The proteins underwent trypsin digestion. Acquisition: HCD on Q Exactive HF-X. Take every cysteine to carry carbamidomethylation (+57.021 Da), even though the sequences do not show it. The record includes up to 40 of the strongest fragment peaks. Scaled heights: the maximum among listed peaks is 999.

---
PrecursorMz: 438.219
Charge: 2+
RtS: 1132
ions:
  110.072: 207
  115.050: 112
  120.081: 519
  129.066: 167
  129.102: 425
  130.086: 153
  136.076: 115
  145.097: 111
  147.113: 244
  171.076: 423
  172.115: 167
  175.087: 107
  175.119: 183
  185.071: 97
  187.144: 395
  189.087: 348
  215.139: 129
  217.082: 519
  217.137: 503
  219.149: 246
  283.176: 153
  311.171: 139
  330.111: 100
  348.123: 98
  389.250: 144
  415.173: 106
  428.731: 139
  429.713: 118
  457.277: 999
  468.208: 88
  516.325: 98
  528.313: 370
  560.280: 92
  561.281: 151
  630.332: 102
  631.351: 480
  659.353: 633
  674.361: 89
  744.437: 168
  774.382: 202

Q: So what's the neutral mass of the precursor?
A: 874.423 Da, where the mass equals 2 times (m/z − 1.00728).

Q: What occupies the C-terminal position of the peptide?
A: The residue is lysine (K).

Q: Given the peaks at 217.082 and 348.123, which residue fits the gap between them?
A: It works out to 131.041, which fits methionine (M) (residue mass 131.040).

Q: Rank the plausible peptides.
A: TDMAPGGVK
Posterior probability: 99%
Next best: n/a

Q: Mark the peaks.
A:
y1 147.113
y5 457.277
y6 528.313
y7 659.353
y8 774.382
b2 217.082
b3 348.123
y1-18 129.102
y1-17 130.086
b3-18 330.111
a2 189.087
int. PGGV 311.171

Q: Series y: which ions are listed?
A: y1, y5, y6, y7 and y8.

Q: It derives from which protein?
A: Dehydrogenases with different specificities (Related to short-chain alcohol dehydrogenases) (A0A0F7SMX3), residues 232 to 240.

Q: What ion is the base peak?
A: You are looking at y5 at m/z 457.277, which corresponds to the last 5 residues (PGGVK), charge 1+.

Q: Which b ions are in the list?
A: b2 and b3.